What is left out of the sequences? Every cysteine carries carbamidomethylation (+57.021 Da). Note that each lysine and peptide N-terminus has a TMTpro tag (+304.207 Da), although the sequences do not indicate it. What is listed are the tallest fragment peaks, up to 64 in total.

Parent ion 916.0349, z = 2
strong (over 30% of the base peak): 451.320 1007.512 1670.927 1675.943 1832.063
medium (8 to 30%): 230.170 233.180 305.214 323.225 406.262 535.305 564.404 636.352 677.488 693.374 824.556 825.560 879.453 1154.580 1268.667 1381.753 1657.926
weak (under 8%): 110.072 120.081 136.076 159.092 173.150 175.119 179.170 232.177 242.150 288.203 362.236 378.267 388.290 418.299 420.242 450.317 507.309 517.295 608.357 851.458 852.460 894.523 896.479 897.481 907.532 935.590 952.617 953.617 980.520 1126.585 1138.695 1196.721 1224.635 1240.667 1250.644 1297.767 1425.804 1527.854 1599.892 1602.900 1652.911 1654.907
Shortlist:
1. TETGWQFLLK, 99%
PTMs: only the fixed ones | Chemical formula: C74[13C]14H137N15[15N]4O22 | Share of listed intensity explained: 43% | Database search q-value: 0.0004 | Protein's organism: Python bivittatus | Precursor neutral mass: 1830.055 Da
Assignments:
mz,ion
120.081,immonium F
159.092,immonium W
305.214,whole tag
378.267,a1
406.262,b1
451.320,y1
507.309,a2
517.295,b2-H2O
535.305,b2
564.404,y2
608.357,a3
636.352,b3
677.488,y3
693.374,b4
824.556,y4
851.458,a5
879.453,b5
935.590,y5-NH3
952.617,y5
1007.512,b6
1126.585,a7
1138.695,y6
1154.580,b7
1250.644,b8-NH3
1425.804,y9

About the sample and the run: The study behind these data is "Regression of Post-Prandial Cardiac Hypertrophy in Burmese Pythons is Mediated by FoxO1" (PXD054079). The sample comes from Python bivittatus. Experimental condition: material: heart ventricle tissue; mixed: pooled feeding timepoints (TMT multiplex). Enzymatic digestion was performed using trypsin. Instrument of acquisition: Q Exactive HF-X. Charge deconvolution was applied to those fragments whose charge was readable.